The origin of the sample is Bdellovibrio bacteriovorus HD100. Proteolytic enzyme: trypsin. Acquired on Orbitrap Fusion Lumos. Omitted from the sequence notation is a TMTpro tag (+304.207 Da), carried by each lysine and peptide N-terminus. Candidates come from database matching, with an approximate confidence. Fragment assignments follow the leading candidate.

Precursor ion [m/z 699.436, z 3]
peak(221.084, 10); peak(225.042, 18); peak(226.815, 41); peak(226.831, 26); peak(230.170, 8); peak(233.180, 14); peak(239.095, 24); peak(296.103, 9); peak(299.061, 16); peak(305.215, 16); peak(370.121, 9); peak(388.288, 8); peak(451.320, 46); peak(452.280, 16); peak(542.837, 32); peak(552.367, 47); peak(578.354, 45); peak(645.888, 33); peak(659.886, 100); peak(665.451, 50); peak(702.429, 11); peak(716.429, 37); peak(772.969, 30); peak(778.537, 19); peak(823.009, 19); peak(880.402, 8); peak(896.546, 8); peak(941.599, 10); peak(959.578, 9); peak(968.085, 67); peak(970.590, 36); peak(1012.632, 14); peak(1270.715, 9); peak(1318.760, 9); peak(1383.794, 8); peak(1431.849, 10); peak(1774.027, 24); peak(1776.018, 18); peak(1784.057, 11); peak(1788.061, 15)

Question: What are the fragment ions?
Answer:
451.320  y(1)
552.367  y(2)
665.451  y(3)
778.537  y(4)
941.599  y(5)
1012.632  y(6)
823.009  y(9)^2
452.280  b(1)
542.837  b(4)^2
578.354  b(5)^2
1318.760  b(6)
659.886  b(6)^2
1431.849  b(7)
716.429  b(7)^2
772.969  b(8)^2
305.215  cleaved tag

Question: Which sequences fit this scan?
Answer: FKAEAYILTK
ID confidence: high, 99%
Also possible: none in contention